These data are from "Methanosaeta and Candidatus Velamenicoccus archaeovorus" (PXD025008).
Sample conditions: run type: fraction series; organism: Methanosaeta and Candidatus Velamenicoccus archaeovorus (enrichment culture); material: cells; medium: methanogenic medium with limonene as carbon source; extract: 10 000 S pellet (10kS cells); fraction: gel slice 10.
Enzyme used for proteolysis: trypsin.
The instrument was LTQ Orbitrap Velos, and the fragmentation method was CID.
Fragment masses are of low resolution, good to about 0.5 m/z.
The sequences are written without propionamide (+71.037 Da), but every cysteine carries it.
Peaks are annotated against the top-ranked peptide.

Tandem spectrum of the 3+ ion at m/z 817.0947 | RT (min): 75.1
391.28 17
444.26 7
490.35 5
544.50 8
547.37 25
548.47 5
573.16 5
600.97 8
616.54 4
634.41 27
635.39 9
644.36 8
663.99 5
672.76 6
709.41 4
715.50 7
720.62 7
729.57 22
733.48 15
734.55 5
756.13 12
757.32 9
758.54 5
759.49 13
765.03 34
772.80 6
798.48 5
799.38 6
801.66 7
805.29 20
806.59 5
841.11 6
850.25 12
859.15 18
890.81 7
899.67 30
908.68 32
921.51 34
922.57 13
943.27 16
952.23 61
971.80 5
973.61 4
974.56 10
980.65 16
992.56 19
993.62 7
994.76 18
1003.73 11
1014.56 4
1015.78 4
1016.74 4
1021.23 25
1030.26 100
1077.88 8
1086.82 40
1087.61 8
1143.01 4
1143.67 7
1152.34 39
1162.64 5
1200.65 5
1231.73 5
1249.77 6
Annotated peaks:
* 391.28 = y3
* 444.26 = b4
* 490.35 = y4
* 544.50 = b10(2+)
* 547.37 = y5
* 548.47 = y5 iso1
* 600.97 = b11(2+)
* 634.41 = y6
* 635.39 = y6 iso1
* 644.36 = b12(2+)
* 715.50 = y7-18
* 729.57 = b14(2+)
* 733.48 = y7
* 734.55 = y7 iso1
* 756.13 = b15-18(2+)
* 765.03 = b15(2+)
* 859.15 = b17(2+)
* 899.67 = b18-18(2+)
* 908.68 = b18(2+)
* 921.51 = y9
* 922.57 = y9 iso1
* 952.23 = b19(2+)
* 974.56 = y10-18
* 980.65 = b20(2+)
* 992.56 = y10
* 993.62 = y10 iso1
* 994.76 = y20-18(2+)
* 1003.73 = y20(2+)
* 1021.23 = b21-18(2+)
* 1030.26 = b21(2+)
* 1086.82 = b22(2+)
* 1152.34 = b23(2+)
* 1162.64 = y12
* 1200.65 = b11
* 1231.73 = y13-18
* 1249.77 = y13
Rank 1: DSKIPETMNAISGLATSVSGVLMK
P(correct): 0.99
Chemical formula: C104H181N27O36S2 | Calculated monoisotopic mass: 2448.2604 Da | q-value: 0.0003